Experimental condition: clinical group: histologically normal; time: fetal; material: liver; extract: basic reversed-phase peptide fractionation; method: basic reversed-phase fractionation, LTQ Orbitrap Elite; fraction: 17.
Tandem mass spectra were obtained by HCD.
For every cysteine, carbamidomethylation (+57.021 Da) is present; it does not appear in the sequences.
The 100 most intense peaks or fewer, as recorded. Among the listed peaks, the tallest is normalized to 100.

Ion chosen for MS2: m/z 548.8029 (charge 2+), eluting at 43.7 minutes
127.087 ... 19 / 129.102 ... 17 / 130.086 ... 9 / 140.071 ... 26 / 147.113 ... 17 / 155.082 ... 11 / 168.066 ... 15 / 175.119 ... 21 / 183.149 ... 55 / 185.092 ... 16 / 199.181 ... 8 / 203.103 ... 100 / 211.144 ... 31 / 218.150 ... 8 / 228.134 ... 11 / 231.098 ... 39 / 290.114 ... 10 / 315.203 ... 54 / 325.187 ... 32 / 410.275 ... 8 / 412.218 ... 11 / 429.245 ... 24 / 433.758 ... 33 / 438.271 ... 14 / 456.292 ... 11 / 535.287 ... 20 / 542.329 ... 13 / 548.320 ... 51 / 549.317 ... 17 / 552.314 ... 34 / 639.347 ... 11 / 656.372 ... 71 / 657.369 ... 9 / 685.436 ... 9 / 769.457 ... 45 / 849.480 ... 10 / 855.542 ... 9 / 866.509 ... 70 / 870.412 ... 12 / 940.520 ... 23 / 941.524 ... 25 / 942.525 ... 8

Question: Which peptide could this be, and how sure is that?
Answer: TEPLNLNPAK (99%)

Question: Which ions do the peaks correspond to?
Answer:
a2 203.103
y6 656.372
y8 866.509
internal-PL-CO 183.149
y3 315.203
y7 769.457
b2 231.098
internal-PLNLN 552.314
y8^2 433.758
internal-PLN 325.187
internal-PL 211.144
y4 429.245
y1 147.113
y1-H2O 129.102
internal-PLNL 438.271
y5 542.329
internal-LN 228.134
y6-NH3 639.347
y4-NH3 412.218
y8-NH3 849.480
y1-NH3 130.086
y2 218.150

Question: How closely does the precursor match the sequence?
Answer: The m/z should be 548.8035 in theory, so the error is -1.1 ppm.

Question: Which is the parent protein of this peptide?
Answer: N-acylneuraminate cytidylyltransferase (CMAS, Q8NFW8), residues 191 to 200.